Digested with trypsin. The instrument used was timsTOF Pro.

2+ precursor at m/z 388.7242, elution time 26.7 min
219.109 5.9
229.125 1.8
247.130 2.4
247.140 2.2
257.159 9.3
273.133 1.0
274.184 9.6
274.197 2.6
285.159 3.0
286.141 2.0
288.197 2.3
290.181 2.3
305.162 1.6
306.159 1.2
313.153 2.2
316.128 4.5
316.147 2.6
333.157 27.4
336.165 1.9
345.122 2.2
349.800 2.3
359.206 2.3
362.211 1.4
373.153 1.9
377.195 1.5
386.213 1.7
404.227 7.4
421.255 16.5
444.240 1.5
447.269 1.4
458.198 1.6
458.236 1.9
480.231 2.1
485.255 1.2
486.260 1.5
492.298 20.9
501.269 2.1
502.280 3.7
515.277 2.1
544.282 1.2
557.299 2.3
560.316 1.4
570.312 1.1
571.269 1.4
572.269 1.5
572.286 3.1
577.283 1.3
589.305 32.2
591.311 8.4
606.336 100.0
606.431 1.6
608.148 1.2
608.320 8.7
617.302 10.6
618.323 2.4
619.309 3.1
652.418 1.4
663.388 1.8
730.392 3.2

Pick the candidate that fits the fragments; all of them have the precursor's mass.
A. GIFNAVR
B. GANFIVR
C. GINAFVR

Option C.

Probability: 95%
Peak assignments:
606.336: y5
589.305: y5-NH3
333.157: internal-NAF
492.298: y4
421.255: y3
274.184: y2
257.159: a3
404.227: y3-NH3
285.159: b3
485.255: b5-H2O